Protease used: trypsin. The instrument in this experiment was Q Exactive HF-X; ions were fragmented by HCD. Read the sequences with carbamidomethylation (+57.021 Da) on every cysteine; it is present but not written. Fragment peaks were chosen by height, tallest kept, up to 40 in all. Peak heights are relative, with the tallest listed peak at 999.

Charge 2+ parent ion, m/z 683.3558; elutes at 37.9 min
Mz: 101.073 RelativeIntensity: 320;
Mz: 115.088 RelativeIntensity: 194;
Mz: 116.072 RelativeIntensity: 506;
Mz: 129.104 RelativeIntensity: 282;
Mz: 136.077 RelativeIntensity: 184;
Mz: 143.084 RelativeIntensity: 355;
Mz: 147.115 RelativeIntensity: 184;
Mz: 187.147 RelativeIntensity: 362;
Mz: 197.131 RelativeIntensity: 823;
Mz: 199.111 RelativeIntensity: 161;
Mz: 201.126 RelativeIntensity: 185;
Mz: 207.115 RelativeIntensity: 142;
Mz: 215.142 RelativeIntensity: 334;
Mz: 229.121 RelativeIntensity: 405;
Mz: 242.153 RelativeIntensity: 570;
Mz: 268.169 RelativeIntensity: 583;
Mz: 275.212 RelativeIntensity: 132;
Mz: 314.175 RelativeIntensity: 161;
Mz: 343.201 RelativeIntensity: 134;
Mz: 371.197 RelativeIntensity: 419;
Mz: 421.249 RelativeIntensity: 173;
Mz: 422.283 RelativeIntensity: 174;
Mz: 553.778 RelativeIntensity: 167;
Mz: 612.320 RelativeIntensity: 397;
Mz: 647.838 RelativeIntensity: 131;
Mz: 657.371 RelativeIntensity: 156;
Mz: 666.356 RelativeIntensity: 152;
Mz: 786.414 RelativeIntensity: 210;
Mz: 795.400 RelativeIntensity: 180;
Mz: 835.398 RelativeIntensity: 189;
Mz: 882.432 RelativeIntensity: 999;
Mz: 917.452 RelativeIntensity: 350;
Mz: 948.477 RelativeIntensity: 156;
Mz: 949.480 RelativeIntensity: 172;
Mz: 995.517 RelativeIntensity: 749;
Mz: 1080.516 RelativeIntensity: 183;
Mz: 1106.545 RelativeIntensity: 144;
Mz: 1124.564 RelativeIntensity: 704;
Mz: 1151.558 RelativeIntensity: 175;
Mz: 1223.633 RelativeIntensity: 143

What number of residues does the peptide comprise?
Length: 12 residues.

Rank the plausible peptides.
AAVELSEEDFKK
Confidence in the match: high, 99%

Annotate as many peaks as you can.
* 147.115 = y1
* 275.212 = y2
* 422.283 = y3
* 666.356 = y5
* 795.400 = y6
* 882.432 = y7
* 995.517 = y8
* 1124.564 = y9
* 1223.633 = y10
* 612.320 = y10++
* 647.838 = y11++
* 143.084 = b2
* 242.153 = b3
* 371.197 = b4
* 129.104 = y1-H2O
* 1106.545 = y9-H2O
* 553.778 = y9-H2O++
* 115.088 = a2
* 343.201 = a4
* 201.126 = int. LS
* 229.121 = int. VE

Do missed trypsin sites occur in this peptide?
Yes, 1; the enzyme did not cut after K11.

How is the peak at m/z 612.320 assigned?
It is y10++ at m/z 612.320: the last 10 residues (VELSEEDFKK), charge 2+.

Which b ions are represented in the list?
b2, b3 and b4.